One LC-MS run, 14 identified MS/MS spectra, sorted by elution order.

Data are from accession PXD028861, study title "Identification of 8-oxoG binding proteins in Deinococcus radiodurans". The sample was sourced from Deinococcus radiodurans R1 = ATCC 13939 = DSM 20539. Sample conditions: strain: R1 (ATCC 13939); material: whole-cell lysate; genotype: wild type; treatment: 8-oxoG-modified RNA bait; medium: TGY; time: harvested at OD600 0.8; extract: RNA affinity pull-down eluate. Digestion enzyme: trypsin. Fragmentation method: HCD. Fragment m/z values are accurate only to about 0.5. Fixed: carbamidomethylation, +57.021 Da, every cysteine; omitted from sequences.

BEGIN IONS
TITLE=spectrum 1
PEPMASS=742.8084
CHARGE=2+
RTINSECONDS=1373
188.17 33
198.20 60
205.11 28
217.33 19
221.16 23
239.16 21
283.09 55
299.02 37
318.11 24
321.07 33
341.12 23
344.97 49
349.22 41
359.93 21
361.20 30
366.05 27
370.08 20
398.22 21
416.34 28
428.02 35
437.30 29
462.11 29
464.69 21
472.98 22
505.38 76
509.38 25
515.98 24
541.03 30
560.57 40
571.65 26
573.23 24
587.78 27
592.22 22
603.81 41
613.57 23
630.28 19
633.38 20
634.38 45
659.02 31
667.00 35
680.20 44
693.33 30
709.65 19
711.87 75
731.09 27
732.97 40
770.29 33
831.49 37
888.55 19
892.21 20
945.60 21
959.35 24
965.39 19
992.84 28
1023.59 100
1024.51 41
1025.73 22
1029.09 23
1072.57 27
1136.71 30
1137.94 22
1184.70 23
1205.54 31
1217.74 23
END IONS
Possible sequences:
1. GM[Oxidation]GSLGAM[Oxidation]DQGSADR	probable
Precursor error: -0.6 ppm; Share of listed intensity explained: 20%; Species: Deinococcus radiodurans; Neutral mass: 1483.602 Da; Residues whose order the peaks leave open: G1-M2, G3-S4, G6-D9, G11-S12, A13-R15
Peak assignments: 205.11: b2+, 349.22: b4+, 361.20: y3+, 462.11: b5+, 505.38: y5+, 633.38: y6+, 1023.59: y10+, 1024.51: y10+ isotope, 1136.71: y11+

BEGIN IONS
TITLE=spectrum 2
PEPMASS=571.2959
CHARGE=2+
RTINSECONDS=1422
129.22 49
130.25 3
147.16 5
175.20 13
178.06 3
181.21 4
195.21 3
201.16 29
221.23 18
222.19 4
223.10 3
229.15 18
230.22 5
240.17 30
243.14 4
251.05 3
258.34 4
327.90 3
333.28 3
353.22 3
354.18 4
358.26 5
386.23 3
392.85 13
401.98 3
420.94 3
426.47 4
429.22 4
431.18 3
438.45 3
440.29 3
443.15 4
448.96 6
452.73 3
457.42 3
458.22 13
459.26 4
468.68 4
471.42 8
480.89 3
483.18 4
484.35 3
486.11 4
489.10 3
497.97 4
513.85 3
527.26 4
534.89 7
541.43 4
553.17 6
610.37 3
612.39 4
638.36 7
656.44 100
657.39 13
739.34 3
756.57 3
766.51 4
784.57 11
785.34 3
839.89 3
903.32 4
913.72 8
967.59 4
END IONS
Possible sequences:
1. DLEKPTPADR	confident
Precursor error: -0.2 ppm; Share of listed intensity explained: 49%; Species: Deinococcus radiodurans; Neutral mass: 1140.577 Da; Residues whose order the peaks leave open: P5-T6, P7-D9
Peak assignments: 175.20: y1+, 201.16: a2+, 229.15: b2+, 358.26: b3+, 392.85: y7++, 440.29: y4-H2O+, 458.22: y4+, 459.26: y4+ isotope, 513.85: y9++, 541.43: y5-H2O+, 638.36: y6-H2O+, 656.44: y6+, 657.39: y6+ isotope, 766.51: y7-H2O+, 784.57: y7+, 913.72: y8+, 967.59: b9+

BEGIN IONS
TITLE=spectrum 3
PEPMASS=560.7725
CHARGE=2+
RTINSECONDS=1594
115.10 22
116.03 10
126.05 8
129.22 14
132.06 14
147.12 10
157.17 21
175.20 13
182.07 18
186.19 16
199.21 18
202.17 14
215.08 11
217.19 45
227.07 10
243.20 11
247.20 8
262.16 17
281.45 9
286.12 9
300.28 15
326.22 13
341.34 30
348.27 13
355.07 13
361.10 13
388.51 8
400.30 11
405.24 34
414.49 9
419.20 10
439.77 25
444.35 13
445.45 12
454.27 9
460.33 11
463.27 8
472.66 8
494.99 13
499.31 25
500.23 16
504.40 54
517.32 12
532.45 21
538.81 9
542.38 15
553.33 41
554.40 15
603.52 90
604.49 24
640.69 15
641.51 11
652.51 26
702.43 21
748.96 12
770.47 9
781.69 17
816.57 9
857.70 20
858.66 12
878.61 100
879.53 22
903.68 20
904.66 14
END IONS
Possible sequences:
1. GGQPEVYGSAR	confident
Precursor error: -0.4 ppm; Share of listed intensity explained: 27%; Species: Deinococcus radiodurans; Neutral mass: 1119.530 Da; Residues whose order the peaks leave open: Y7-A10
Peak assignments: 115.10: b2+, 157.17: y1-H2O+, 175.20: y1+, 243.20: b3+, 532.45: y10++, 553.33: y5+, 554.40: y5+ isotope, 652.51: y6+, 770.47: b8-H2O+, 781.69: y7+, 878.61: y8+, 879.53: y8+ isotope

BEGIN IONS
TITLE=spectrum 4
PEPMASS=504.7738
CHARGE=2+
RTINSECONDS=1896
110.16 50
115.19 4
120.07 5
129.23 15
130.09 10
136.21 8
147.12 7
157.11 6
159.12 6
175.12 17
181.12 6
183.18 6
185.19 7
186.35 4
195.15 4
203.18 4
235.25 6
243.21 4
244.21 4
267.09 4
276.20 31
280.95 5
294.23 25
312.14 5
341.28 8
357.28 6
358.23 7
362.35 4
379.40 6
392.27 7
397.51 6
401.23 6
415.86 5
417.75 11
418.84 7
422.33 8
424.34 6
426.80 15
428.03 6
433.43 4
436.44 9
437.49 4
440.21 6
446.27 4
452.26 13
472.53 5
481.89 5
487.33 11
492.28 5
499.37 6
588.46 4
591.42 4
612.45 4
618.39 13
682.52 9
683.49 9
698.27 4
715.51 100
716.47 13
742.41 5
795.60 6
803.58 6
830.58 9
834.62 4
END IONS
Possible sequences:
1. GVHPMQALR	confident
Precursor error: -0.4 ppm; Share of listed intensity explained: 49%; Species: Deinococcus radiodurans; Neutral mass: 1007.533 Da; Residues whose order the peaks leave open: G1-V2, Q6-L8
Peak assignments: 110.16: H immonium, 129.23: a2+, 175.12: y1+, 276.20: b3-H2O+, 294.23: b3+, 341.28: y3-H2O+, 426.80: y7++, 487.33: y4+, 618.39: y5+, 715.51: y6+, 716.47: y6+ isotope

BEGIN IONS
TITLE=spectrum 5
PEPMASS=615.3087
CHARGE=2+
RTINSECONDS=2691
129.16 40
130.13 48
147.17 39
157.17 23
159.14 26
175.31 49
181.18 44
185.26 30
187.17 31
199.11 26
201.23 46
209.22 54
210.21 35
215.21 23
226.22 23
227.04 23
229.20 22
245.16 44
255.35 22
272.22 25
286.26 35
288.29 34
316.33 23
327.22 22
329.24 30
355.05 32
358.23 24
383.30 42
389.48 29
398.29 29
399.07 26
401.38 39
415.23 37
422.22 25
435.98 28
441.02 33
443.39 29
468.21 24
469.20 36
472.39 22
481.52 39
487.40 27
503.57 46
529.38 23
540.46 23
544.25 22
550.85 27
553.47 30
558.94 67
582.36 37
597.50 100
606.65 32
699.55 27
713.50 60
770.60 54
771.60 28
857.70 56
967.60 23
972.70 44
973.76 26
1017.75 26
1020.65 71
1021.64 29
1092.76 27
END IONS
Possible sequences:
1. GAEDSGPINTLR	confident
Precursor error: -1.6 ppm; Share of listed intensity explained: 24%; Species: Deinococcus radiodurans; Neutral mass: 1228.603 Da; Residues whose order the peaks leave open: G1-A2, P7-I8
Peak assignments: 129.16: b2+, 157.17: y1-H2O+, 175.31: y1+, 288.29: y2+, 389.48: y3+, 503.57: y4+, 606.65: p-H2O++, 713.50: y6+, 770.60: y7+, 771.60: y7+ isotope, 857.70: y8+, 972.70: y9+, 973.76: y9+ isotope

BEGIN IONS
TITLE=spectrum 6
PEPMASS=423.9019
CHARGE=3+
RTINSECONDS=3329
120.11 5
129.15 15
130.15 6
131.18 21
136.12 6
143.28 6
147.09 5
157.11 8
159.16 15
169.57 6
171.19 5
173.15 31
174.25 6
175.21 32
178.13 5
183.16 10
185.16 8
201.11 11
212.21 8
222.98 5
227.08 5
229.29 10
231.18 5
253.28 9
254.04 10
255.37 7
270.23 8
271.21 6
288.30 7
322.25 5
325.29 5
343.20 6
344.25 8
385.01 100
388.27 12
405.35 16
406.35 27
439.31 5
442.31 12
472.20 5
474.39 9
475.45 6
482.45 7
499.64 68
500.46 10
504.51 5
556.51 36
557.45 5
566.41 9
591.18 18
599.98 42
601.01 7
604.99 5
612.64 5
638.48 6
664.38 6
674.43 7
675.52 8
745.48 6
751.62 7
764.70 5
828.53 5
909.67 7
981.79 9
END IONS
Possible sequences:
1. ASLDDLRPNIR	confident
Precursor error: +0.1 ppm; Share of listed intensity explained: 47%; Species: Deinococcus radiodurans; Neutral mass: 1268.684 Da; Residues whose order the peaks leave open: L3-D4, L6-N9
Peak assignments: 131.18: a2+, 157.11: y1-H2O+, 159.16: b2+, 175.21: y1+, 270.23: y2-H2O+, 288.30: y2+, 385.01: y6++, 442.31: y7++, 499.64: y8++ or y4+, 556.51: y9++, 591.18: y10-H2O++, 599.98: y10++

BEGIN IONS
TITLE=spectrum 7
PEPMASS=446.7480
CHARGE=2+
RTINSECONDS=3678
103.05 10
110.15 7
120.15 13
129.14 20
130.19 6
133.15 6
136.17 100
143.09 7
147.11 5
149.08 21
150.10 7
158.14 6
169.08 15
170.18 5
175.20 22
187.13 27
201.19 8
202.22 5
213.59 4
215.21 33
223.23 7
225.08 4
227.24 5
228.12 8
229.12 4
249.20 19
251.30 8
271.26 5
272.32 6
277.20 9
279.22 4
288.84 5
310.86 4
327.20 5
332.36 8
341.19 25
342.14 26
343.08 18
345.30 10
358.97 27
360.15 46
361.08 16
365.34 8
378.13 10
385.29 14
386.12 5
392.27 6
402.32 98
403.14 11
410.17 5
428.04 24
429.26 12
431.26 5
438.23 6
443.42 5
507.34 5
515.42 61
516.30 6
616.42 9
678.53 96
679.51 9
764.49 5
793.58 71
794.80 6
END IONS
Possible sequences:
1. VDYLGGLR	confident
Precursor error: +0.0 ppm; Share of listed intensity explained: 60%; Species: Deinococcus radiodurans; Neutral mass: 891.481 Da; Residues whose order the peaks leave open: G6-L7
Peak assignments: 136.17: Y immonium, 158.14: y1-NH3+, 175.20: y1+, 187.13: a2+, 215.21: b2+, 271.26: y2-NH3+, 327.20: y3-H2O+, 345.30: y3+, 360.15: b3-H2O+, 361.08: b3-H2O+ isotope, 378.13: b3+, 385.29: y4-NH3+, 386.12: y4-NH3+ isotope, 402.32: y4+, 403.14: y4+ isotope, 515.42: y5+, 516.30: y5+ isotope, 678.53: y6+, 679.51: y6+ isotope, 793.58: y7+

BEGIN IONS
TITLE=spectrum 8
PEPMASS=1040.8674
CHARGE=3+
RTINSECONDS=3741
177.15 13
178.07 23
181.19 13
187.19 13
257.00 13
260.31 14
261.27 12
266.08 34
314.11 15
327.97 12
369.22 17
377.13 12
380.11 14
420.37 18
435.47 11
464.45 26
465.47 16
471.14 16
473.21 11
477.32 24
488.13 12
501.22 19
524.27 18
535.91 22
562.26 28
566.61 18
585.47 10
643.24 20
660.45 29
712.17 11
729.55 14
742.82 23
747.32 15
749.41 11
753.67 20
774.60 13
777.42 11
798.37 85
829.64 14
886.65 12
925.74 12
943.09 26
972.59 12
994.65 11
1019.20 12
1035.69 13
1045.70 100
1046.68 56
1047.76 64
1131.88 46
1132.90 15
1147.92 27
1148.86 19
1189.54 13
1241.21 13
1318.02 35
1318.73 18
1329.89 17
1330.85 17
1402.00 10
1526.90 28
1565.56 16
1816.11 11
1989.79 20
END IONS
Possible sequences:
1. SSQGQPPAPTPVPAPNPPAPTPPAPGPGQGTPR	probable
Precursor error: +0.5 ppm; Share of listed intensity explained: 23%; Species: Deinococcus radiodurans; Neutral mass: 3119.580 Da; Residues whose order the peaks leave open: S1-P6, P7-A8, P9-V12, P13-N16, P17-A19, P20-T21, P22-R33
Peak assignments: 566.61: y12++, 585.47: b6+, 753.67: b8+, 798.37: y17++, 1131.88: y12+, 1132.90: y12+ isotope, 1147.92: b12+, 1148.86: b12+ isotope, 1329.89: y14+, 1330.85: y14+ isotope, 1526.90: b16+

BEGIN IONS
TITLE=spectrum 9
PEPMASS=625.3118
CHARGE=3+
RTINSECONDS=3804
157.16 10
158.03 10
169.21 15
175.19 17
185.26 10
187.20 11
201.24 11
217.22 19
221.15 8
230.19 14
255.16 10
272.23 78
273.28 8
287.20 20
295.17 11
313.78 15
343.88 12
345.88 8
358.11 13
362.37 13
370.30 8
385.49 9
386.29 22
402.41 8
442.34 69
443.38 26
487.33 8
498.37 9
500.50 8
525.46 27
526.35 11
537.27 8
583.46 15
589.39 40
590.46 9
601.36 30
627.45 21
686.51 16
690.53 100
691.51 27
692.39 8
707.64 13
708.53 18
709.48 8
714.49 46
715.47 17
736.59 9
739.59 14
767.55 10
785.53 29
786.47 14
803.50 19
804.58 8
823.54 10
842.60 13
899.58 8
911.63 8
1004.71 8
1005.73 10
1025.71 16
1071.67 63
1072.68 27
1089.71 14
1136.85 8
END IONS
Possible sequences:
1. TFHTGGIAGGGDITM[Oxidation]GLPR	confident
Precursor error: -0.9 ppm; Share of listed intensity explained: 59%; Species: Deinococcus radiodurans; Neutral mass: 1872.914 Da; Residues whose order the peaks leave open: T1-H3, G11-D12
Peak assignments: 157.16: y1-H2O+, 175.19: y1+, 221.15: a2+, 272.23: y2+, 345.88: y6++, 385.49: y3+, 386.29: b3+, 402.41: y7++, 442.34: y4+, 443.38: y4+ isotope, 487.33: b4+, 589.39: y5+, 590.46: y5+ isotope, 601.36: b6+, 690.53: y6+, 691.51: y6+ isotope, 714.49: b7+, 715.47: b7+ isotope, 785.53: b8+ or y7-H2O+, 803.50: y7+, 899.58: b10+, 1071.67: b12+, 1072.68: b12+ isotope, 1089.71: y11+

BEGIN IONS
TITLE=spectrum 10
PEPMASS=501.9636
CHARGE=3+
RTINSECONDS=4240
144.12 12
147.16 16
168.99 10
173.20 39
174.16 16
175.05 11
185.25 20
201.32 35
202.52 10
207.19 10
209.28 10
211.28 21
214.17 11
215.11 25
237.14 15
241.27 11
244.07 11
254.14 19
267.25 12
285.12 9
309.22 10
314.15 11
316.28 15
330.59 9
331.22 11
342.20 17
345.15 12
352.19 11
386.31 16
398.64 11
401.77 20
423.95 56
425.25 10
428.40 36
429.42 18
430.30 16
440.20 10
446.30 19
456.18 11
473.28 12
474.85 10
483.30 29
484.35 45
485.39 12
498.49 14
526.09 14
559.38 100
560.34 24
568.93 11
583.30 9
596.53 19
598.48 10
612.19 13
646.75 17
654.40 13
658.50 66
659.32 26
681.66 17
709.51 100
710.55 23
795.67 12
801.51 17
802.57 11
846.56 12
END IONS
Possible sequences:
1. NRDPLLHVIITGR	confident
Precursor error: +0.5 ppm; Share of listed intensity explained: 39%; Species: Deinococcus radiodurans; Neutral mass: 1502.869 Da; Residues whose order the peaks leave open: N1-D3, I10-R13
Peak assignments: 214.17: y2-H2O+, 386.31: b3+, 423.95: b7++, 446.30: y4+, 473.28: b8++, 483.30: b4+, 559.38: y5+, 560.34: y5+ isotope, 658.50: y6+, 659.32: y6+ isotope, 709.51: b6+, 710.55: b6+ isotope, 846.56: b7+

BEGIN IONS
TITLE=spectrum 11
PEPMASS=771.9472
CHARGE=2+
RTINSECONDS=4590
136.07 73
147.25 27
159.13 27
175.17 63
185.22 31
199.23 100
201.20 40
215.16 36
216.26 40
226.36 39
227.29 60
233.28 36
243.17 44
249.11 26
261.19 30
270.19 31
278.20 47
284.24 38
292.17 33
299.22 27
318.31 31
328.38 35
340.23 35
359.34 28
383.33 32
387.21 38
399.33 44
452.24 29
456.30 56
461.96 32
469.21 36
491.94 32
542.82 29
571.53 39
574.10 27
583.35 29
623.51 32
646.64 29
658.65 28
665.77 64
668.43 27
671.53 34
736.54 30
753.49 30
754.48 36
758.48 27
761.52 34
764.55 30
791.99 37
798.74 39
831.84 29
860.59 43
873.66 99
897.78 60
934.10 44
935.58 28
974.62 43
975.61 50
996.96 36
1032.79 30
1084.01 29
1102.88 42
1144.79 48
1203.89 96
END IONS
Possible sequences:
1. ILITGATGGIGLETAR	probable
Precursor error: +1.4 ppm; Share of listed intensity explained: 25%; Species: Deinococcus radiodurans; Neutral mass: 1541.880 Da; Residues whose order the peaks leave open: G5-A6, G8-I10, G11-A15
Peak assignments: 175.17: y1+, 199.23: a2+, 227.29: b2+, 340.23: b3+, 646.64: y6+, 873.66: y9+, 897.78: b10+, 974.62: y10+, 1102.88: y12+, 1203.89: y13+

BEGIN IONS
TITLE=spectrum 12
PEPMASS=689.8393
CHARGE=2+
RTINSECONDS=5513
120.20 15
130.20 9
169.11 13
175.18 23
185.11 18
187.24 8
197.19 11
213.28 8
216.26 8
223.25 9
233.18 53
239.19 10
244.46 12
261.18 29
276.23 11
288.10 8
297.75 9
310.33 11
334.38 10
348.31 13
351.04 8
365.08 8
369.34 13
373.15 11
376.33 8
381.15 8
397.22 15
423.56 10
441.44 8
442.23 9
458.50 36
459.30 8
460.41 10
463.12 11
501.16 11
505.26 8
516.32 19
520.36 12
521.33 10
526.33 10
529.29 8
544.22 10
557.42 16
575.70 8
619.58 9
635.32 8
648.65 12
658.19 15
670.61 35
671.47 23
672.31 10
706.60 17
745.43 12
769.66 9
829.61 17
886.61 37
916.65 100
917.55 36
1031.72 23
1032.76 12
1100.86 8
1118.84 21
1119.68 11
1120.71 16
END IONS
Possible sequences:
1. M[Oxidation]LSDPIADMLTR	confident
Precursor error: +0.6 ppm; Share of listed intensity explained: 39%; Species: Deinococcus radiodurans; Neutral mass: 1377.664 Da; Residues whose order the peaks leave open: M1-L2, P5-I6, M9-L10
Peak assignments: 120.20: a1+, 175.18: y1+, 233.18: a2+, 261.18: b2+, 276.23: y2+, 348.31: b3+, 520.36: y4+, 635.32: y5+, 706.60: y6+, 916.65: y8+, 917.55: y8+ isotope, 1031.72: y9+, 1032.76: y9+ isotope, 1118.84: y10+, 1119.68: y10+ isotope

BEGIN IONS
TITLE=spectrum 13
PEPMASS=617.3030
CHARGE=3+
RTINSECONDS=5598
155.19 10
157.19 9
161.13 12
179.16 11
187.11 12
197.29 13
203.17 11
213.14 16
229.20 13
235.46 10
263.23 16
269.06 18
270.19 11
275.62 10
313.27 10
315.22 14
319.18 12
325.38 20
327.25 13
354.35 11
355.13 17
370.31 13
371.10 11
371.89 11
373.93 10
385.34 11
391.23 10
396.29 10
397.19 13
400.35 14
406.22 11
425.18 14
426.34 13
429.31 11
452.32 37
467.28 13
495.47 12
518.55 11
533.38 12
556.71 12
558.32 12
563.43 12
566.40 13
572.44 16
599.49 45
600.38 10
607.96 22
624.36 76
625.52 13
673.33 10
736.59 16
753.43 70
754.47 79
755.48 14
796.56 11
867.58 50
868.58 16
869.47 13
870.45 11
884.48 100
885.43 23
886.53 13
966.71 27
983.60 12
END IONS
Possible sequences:
1. APVAGVAMGLVMEGDNYR	confident
Precursor error: +0.5 ppm; Share of listed intensity explained: 47%; Species: Deinococcus radiodurans; Neutral mass: 1848.887 Da; Residues whose order the peaks leave open: A1-G5, M8-G9, G14-D15, N16-R18
Peak assignments: 157.19: y1-H2O+, 396.29: b5+, 452.32: y3+, 495.47: b6+, 566.40: b7+, 624.36: y5+, 625.52: y5+ isotope, 753.43: y6+, 754.47: b9+, 755.48: b9+ isotope, 867.58: b10+, 868.58: b10+ isotope, 884.48: y7+, 885.43: y7+ isotope, 966.71: b11+, 983.60: y8+

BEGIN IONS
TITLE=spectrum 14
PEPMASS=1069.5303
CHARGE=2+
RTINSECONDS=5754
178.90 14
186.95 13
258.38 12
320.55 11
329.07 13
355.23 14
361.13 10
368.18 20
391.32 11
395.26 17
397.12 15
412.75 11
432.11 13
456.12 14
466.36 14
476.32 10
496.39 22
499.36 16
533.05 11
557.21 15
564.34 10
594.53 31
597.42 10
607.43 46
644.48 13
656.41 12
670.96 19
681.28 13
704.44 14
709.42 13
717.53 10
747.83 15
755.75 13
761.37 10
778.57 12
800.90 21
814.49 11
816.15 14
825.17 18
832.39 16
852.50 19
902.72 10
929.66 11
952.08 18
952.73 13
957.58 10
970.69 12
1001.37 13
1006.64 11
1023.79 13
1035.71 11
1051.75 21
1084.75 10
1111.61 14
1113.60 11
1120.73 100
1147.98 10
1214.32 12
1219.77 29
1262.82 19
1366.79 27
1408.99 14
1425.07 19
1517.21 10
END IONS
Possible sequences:
1. GGTLDTNLFVPGGSLDAAGYGR	probable
Precursor error: +1.0 ppm; Share of listed intensity explained: 26%; Species: Deinococcus radiodurans; Neutral mass: 2137.046 Da; Residues whose order the peaks leave open: G1-L4, D5-L8, G12-L15, A17-G19, Y20-R22
Peak assignments: 329.07: b4+, 395.26: y3+, 594.53: y6+, 709.42: y7+, 902.72: b9-NH3+, 1006.64: y11-NH3+, 1023.79: y11+, 1120.73: y12+, 1219.77: y13+, 1366.79: y14+